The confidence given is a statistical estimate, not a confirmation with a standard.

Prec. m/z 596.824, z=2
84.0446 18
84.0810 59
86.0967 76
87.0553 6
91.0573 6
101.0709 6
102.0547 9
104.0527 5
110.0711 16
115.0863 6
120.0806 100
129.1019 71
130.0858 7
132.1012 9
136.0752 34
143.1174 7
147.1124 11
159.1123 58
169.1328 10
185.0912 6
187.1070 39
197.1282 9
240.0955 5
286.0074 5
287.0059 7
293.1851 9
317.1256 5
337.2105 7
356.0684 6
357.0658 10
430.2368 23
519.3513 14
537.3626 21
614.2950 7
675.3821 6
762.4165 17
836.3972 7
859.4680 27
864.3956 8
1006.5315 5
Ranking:
  SVFPSLNMAVK | 99%
Modifications: none
Calculated mass: 1191.6322 Da
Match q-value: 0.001
Protein match: Bridging integrator 3 (BIN3, Q9NQY0)
Position in protein: 116-126
Stretches of unproven order: S1-V2, L6-V10
What each peak is: K-NH3 immonium at 84.08 | L/I immonium at 86.10 | N immonium at 87.06 | M immonium at 104.05 | F immonium at 120.08 | y1-H2O at 129.10 | y1-NH3 at 130.09 | y1 at 147.11 | a2 at 159.11 | internal PS at 185.09 | b2 at 187.11 | internal NMA at 317.13 | y8^2 at 430.24 | internal PSLNMA at 614.30 | y6 at 675.38 | y7 at 762.42 | y8 at 859.47 | y9 at 1006.53

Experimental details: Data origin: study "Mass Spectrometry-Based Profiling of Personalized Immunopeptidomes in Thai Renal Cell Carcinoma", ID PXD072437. Source organism: Homo sapiens. Recorded for this sample: material: kidney tumour tissue; clinical group: renal cell carcinoma; extract: HLA class I immunopeptides (W6/32 immunoprecipitation); fraction: 6. Data were acquired on peptides that had not been treated with a protease. Source instrument: Q Exactive HF.